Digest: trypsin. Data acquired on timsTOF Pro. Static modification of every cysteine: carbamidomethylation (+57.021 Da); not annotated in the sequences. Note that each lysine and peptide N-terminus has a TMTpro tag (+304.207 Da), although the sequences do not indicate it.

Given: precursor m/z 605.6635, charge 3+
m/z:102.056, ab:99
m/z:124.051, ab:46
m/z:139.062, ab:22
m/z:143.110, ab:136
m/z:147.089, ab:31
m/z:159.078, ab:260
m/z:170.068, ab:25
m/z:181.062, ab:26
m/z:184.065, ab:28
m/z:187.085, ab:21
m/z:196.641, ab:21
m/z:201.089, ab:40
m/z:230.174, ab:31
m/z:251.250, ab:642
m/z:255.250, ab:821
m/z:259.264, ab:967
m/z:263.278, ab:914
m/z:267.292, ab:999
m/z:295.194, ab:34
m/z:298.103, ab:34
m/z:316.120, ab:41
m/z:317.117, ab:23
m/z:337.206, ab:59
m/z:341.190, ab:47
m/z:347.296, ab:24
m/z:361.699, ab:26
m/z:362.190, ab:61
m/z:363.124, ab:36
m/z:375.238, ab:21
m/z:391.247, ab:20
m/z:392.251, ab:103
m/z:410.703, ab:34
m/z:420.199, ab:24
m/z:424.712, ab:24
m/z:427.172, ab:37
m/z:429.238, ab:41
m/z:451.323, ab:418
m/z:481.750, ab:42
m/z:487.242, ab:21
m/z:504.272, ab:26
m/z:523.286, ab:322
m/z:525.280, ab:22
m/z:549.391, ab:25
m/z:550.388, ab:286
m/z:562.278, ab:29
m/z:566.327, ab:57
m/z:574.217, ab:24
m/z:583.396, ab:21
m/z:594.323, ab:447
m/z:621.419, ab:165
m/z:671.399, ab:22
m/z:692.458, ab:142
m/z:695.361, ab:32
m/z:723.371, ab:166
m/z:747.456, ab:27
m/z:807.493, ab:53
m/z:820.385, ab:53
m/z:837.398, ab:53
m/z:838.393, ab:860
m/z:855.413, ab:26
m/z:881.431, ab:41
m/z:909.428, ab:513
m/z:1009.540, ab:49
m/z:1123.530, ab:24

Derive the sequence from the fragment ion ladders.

The 3+ precursor ion, m/z 605.6635, has neutral mass 1813.969 Da.

y ions, from the C-terminus, starting at water plus a proton (19.018):
y1 451.323: +432.305 = K(+304.21)
y2 550.388: +99.065 = V
y3 621.419: +71.031 = A
y4 692.458: +71.039 = A
y5 807.493: +115.035 = D
From the last y ion to the intact peptide (MH+): 1007.48 = residues left unassigned

b ladder, starting at 1.007 for a proton, read from the N-terminus:
b1 392.251: +391.244 = S with the terminal +304.21
b2 523.286: +131.035 = M
b3 594.323: +71.037 = A
b4 723.371: +129.048 = E
b5 838.393: +115.022 = D
b6 909.428: +71.035 = A
b8 1123.530: +214.102 = a gap (could be D + V, in either order)

Joining the ladders at b 909.428 and y 807.493: 99.06 = V

Sequence matched: SMAEDAVDAAVK (theoretical mass 1813.974 Da).

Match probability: 99%
Annotation:
y1 451.32
y2 550.39
y3 621.42
y4 692.46
y5 807.49
b1 392.25
b2 523.29
b3 594.32
b4 723.37
b5 838.39
b6 909.43
b8 1123.53
b5-H2O 820.39
a3 566.33
a6 881.43
Imm-E 102.06